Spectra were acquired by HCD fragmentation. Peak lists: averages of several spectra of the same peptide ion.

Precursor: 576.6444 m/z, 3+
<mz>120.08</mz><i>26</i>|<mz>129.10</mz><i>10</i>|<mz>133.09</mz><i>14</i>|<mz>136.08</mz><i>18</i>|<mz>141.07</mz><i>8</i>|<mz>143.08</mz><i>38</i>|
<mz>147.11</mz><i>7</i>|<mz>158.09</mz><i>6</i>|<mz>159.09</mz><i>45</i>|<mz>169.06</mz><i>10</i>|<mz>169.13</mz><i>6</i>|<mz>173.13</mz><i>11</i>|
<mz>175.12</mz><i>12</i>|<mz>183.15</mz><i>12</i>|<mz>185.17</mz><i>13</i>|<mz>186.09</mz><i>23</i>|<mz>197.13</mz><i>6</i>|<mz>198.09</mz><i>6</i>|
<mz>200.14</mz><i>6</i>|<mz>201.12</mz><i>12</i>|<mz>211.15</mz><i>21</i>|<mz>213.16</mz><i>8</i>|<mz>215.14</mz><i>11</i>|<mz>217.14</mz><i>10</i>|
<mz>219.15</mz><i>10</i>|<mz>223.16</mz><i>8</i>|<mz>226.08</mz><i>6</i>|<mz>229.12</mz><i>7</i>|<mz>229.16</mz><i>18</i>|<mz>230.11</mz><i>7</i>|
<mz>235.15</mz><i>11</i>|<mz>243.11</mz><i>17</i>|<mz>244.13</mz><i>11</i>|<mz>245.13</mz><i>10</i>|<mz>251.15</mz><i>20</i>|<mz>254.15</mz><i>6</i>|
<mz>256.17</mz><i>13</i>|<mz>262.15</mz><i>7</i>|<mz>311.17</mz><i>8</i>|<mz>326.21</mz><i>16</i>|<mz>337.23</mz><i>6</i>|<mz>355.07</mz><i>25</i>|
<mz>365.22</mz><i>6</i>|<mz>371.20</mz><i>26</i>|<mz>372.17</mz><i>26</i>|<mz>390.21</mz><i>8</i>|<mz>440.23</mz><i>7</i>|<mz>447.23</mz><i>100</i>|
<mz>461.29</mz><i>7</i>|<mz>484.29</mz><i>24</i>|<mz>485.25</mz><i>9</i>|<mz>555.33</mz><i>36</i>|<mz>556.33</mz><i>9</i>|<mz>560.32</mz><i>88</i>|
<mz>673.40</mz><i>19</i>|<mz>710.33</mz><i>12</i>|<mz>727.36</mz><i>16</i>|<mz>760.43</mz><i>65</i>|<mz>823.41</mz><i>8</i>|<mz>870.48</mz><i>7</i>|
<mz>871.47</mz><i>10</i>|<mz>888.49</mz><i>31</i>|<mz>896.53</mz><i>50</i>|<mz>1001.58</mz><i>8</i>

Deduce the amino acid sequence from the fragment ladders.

Precursor m/z 576.6444 at 3+ works out to 1726.911 Da neutral mass.

In the y series, reading runs from the C-terminus and begins at water plus a proton (19.018):
y1 175.12: +156.10 = R
y2 262.15: +87.03 = S
y3 390.21: +128.06 = Q
y4 447.23: +57.02 = G
y5 560.32: +113.09 = L/I
y6 673.40: +113.08 = L/I
y7 760.43: +87.03 = S
y8 888.49: +128.06 = Q
y9 1001.58: +113.09 = L/I
Last y ion to MH+: 726.34 = an open gap

b ladder from the N-terminus, baseline proton = 1.007:
b2 186.09: +185.08 = a gap that fits A + N, or G + Q (order open)
b3 372.17: +186.08 = W
b4 485.25: +113.08 = L/I
b6 727.36: +242.11 = a gap that fits E + L/I, or N + Q (order open)

Result: <185.08>WL<242.11>LQSLLGQSR, incomplete where a mass is shown. Leu and Ile weigh the same, so both are written L.

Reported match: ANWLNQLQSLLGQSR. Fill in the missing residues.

185.08: AN, 185.080 by calculation
242.11: NQ, 242.102 by calculation
Peptide mass: 1726.911 Da (calculated).

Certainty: 99%
Ions assigned:
a2 158.09
imm. W 159.09
b2-NH3 169.06
internal-SL-CO 173.13
y1 175.12
b2 186.09
internal-SL 201.12
internal-NQ 243.11
y2 262.15
b3 372.17
y3 390.21
y4 447.23
b4 485.25
y5 560.32
y6 673.40
b6-NH3 710.33
b6 727.36
y7 760.43
b7-NH3 823.41
y8-H2O 870.48
y8-NH3 871.47
y8 888.49
y9 1001.58